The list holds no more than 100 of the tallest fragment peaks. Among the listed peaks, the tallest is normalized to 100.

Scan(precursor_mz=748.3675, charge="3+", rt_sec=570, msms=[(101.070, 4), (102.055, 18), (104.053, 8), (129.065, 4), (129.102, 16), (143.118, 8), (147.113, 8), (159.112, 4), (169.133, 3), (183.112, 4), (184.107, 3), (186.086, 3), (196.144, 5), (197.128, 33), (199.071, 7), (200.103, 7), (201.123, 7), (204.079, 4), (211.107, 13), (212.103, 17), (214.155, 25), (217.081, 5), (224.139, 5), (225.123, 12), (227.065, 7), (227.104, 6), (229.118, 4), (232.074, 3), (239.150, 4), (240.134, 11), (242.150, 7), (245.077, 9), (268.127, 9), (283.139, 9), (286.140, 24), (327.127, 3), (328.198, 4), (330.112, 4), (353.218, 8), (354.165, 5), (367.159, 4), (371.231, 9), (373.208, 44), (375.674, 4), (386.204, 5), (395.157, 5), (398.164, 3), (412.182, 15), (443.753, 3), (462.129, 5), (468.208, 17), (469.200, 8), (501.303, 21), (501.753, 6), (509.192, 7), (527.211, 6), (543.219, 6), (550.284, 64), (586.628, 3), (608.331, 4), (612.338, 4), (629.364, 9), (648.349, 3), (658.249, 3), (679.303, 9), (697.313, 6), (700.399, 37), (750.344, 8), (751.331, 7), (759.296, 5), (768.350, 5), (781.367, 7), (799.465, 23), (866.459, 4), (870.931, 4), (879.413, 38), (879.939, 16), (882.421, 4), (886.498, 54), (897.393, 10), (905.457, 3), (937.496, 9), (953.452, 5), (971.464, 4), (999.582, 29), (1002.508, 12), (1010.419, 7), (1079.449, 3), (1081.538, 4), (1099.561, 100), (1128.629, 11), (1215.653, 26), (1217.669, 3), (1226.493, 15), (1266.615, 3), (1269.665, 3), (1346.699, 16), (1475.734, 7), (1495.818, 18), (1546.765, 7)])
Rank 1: QLEDPNAEMSELSVAQKPEK
Probability: 0.99
Runners-up: n/a
Modifications: none; Chemical formula: C94H155N25O36S; Mass error: +0.9 ppm; Share of listed intensity explained: 55%; Backbone bonds with an ion: 14 of 19; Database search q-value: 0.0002; Order not fixed by the main ion series: Q1-L2, E3-N6, P18-E19
Matched peaks:
101.070 → a1
102.055 → immonium E
104.053 → immonium M
129.102 → y1-H2O
147.113 → y1
183.112 → internal LS-H2O
184.107 → internal PN-CO
186.086 → internal NA
199.071 → internal SE-H2O
200.103 → internal AQ
201.123 → internal LS
212.103 → internal PN
214.155 → a2
217.081 → internal SE
224.139 → b2-H2O
225.123 → b2-NH3
227.065 → internal ED-H2O
227.104 → internal PE
242.150 → b2
245.077 → internal ED
283.139 → internal PNA
327.127 → internal DPN
328.198 → internal AQK
354.165 → b3-NH3
371.231 → internal LSVA
373.208 → y3
386.204 → internal SVAQ
398.164 → internal DPNA
412.182 → internal PNAE
443.753 → y8(2+)
468.208 → b4-H2O
501.303 → y4
543.219 → internal PNAEM
608.331 → y11(2+)
612.338 → y5-NH3
629.364 → y5
679.303 → b6-H2O
697.313 → b6
700.399 → y6
750.344 → b7-H2O
751.331 → b7-NH3
768.350 → b7
799.465 → y7
870.931 → y16-NH3(2+)
886.498 → y8
897.393 → b8
999.582 → y9
1010.419 → b9-H2O
1128.629 → y10
1215.653 → y11
1226.493 → b11-H2O
1346.699 → y12
1475.734 → y13
1546.765 → y14

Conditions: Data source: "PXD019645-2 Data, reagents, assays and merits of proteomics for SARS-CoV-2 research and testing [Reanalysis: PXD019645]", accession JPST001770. Protease: trypsin. The data come from Orbitrap Fusion Lumos.